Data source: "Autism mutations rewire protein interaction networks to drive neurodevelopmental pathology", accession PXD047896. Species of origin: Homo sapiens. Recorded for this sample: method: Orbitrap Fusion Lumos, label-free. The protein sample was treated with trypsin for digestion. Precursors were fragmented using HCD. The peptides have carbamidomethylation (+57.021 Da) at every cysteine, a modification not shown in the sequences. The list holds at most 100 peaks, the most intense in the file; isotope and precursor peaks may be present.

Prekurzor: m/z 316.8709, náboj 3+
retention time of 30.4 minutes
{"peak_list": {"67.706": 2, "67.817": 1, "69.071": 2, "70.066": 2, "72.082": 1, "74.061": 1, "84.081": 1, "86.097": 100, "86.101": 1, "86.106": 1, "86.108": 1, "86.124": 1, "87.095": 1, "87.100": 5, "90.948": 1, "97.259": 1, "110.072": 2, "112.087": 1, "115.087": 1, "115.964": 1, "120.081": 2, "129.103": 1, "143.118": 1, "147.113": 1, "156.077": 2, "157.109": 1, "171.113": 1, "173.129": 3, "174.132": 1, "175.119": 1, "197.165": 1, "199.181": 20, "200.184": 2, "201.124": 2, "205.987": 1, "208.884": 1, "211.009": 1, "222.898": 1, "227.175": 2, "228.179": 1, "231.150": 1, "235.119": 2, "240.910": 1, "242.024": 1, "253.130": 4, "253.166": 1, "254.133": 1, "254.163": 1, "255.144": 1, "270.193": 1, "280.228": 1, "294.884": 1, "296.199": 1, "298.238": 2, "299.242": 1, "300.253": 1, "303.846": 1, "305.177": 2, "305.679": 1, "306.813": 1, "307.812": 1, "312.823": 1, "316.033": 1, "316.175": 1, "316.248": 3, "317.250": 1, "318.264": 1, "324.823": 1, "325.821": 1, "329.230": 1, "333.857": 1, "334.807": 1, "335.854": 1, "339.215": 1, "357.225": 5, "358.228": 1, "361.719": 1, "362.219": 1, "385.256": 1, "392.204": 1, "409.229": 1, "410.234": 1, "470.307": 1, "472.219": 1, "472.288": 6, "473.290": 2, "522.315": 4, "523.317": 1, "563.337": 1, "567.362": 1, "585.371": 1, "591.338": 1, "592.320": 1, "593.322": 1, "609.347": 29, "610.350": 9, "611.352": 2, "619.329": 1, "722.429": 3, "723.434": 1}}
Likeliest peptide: ILRSKFGK
How sure: 0.40
Observed mass: 947.591 Da
Identified fragments: y1 = 147.113 | y1 2+ = 74.061 | y6 = 722.429 | y6 2+ = 361.719 | b2 = 227.175 | b4 = 470.307 | y1-H2O = 129.103 | a2 = 199.181 | int(LR) = 270.193 | int(LRS-H2O) = 339.215 | int(LRS) = 357.225 | imm(K-NH3) = 84.081 | imm(L/I) = 86.097 | imm(R-NH3) = 112.087 | imm(F) = 120.081 | a2 iso1 = 200.184 | b2 iso1 = 228.179 | int(LRS) iso1 = 358.228 | y6 2+ iso1 = 362.219 | y6 iso1 = 723.434